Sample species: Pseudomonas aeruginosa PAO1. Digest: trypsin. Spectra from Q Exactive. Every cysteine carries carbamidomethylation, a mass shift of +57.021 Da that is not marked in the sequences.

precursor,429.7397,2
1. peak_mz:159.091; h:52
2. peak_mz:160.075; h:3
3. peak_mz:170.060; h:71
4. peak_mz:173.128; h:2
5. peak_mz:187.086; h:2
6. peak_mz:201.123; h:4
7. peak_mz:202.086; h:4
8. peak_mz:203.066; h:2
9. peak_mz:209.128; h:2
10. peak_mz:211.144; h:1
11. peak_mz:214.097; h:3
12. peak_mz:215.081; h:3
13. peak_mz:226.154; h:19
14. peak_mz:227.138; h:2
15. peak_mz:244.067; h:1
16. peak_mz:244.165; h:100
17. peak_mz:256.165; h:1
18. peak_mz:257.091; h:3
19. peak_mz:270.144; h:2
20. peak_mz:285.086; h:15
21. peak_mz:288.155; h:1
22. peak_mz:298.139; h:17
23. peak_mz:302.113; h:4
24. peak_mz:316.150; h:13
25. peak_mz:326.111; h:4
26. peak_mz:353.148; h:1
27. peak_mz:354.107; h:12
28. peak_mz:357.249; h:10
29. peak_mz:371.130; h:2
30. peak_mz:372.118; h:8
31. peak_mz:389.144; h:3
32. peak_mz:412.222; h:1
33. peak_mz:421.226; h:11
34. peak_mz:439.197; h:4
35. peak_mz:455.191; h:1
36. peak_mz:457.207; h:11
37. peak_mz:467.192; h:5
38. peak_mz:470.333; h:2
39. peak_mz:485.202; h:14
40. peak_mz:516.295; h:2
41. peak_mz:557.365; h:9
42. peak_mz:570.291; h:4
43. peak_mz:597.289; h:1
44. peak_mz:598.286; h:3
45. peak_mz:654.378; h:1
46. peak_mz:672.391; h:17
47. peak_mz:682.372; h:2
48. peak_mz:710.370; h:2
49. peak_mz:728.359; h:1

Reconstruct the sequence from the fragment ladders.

For precursor m/z 429.7397 and charge 2+: neutral mass 857.465 Da.

The y series is read from the C-terminus and starts from water plus a proton (19.018):
y2 244.165: +225.147 = perhaps K + P (order unknown)
y3 357.249: +113.084 = L/I
y4 470.333: +113.084 = L/I
y5 557.365: +87.032 = S
y6 672.391: +115.026 = D
Delta (MH+ - last y): 186.08 = W

b ladder (N-terminus first), start = proton (1.007):
b2 302.113: +301.106 = perhaps D + W (order unknown)
b3 389.144: +87.031 = S

So far the sequence reads WDSLL<gap 225.147>, with masses in place of the unread parts. Each L may be isoleucine.

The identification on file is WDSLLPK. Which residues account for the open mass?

- PK: calculated 225.148, observed 225.147
Its calculated mass is 857.465 Da, and the precursor gives 857.465.

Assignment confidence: 0.99
Explained peaks:
| m/z | ion |
|---|---|
| 244.17 | y2 |
| 357.25 | y3 |
| 470.33 | y4 |
| 557.37 | y5 |
| 672.39 | y6 |
| 302.11 | b2 |
| 389.14 | b3 |
| 226.15 | y2-H2O |
| 227.14 | y2-NH3 |
| 654.38 | y6-H2O |
| 371.13 | b3-H2O |
| 421.23 | p-NH3++ |
| 173.13 | internal-SL-CO |
| 201.12 | internal-SL |
| 203.07 | internal-DS |
| 211.14 | internal-LP |
| 298.14 | internal-DSL-H2O |
| 316.15 | internal-DSL |
| 159.09 | Imm-W |